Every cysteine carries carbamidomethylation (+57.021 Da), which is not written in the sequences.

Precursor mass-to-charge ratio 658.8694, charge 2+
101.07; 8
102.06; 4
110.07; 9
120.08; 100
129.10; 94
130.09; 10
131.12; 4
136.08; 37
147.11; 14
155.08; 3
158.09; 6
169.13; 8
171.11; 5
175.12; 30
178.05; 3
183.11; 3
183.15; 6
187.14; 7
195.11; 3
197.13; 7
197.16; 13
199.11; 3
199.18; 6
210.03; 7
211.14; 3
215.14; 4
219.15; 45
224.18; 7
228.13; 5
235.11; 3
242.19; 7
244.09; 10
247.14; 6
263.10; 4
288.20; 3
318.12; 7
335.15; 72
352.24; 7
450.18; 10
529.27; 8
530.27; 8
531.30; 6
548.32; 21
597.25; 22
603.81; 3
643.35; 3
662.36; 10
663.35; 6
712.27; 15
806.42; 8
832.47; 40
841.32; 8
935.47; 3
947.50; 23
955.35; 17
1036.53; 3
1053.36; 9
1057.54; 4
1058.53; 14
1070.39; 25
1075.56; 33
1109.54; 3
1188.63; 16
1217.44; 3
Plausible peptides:
1) KIQDGLNPYLR, very high, 99%
Modifications: none | Elemental formula: C59H97N17O17 | Theoretical neutral mass: 1315.7248 Da | Cleavages seen: 8 of 10 | Species: Homo sapiens | Order taken from the database: G5-L6, P8-Y9
Explained peaks:
Imm-Q: 101.07
Imm-Y: 136.08
y1-NH3: 158.09
y1: 175.12
b2-H2O: 224.18
b2: 242.19
y2: 288.20
b3-H2O: 352.24
y9-H2O++: 529.27
y4-NH3: 531.30
y4: 548.32
y5: 662.36
y7: 832.47
y8: 947.50
y9-H2O: 1057.54
y9-NH3: 1058.53
y9: 1075.56
y10: 1188.63
Probable co-eluting peptide: YGYEYLGNSPR/2 at m/z 659.81, with y5 530.27, y6 643.35, y7 806.42, y8 935.47

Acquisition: Sample species: Homo sapiens. Sample conditions: material: ejaculated spermatozoa. The protein sample was treated with trypsin for digestion. Spectra were acquired by HCD fragmentation.